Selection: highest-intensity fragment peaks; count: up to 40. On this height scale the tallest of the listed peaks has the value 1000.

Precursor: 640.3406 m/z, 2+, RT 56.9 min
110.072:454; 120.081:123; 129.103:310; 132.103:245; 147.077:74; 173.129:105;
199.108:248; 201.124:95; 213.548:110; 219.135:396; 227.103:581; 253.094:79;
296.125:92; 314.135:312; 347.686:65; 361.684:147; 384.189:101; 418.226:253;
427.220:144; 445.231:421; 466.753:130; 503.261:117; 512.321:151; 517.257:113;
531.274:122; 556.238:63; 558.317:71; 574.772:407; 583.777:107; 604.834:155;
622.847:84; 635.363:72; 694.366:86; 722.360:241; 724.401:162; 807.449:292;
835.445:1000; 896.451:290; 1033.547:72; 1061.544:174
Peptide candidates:
  AEHREVLPESL - 0.99
Theoretical neutral mass: 1278.6568 Da
Precursor error: +7.7 ppm
Source protein: HAUS augmin-like complex subunit 6 (HAUS6, Q7Z4H7)
Position in protein: 615-625
Protein's organism: Homo sapiens
Measured neutral mass: 1278.667 Da
Residues whose order the peaks leave open: A1-V6
Assignments:
mz,ion
110.072,imm. H
132.103,y1
199.108,internal PE-CO
201.124,y2-H2O
219.135,y2
227.103,internal PE
296.125,internal PES-H2O
314.135,internal PES
361.684,b6++
418.226,b7++
427.220,y4-H2O
445.231,y4
466.753,b8++
531.274,b9++
558.317,y5
694.366,a6
722.360,b6
807.449,a7
835.445,b7
1033.547,a9
1061.544,b9

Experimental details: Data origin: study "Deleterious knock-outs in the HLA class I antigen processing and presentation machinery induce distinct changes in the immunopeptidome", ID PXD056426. The sample was taken from Homo sapiens. Conditions of this sample: strain: HAP1; material: cultured cells; extract: HLA class I immunopeptides (W6/32 immunoprecipitation). No digest: the peptides were measured without adding a protease. The measurements used Q Exactive HF as the mass spectrometer and HCD for fragmentation.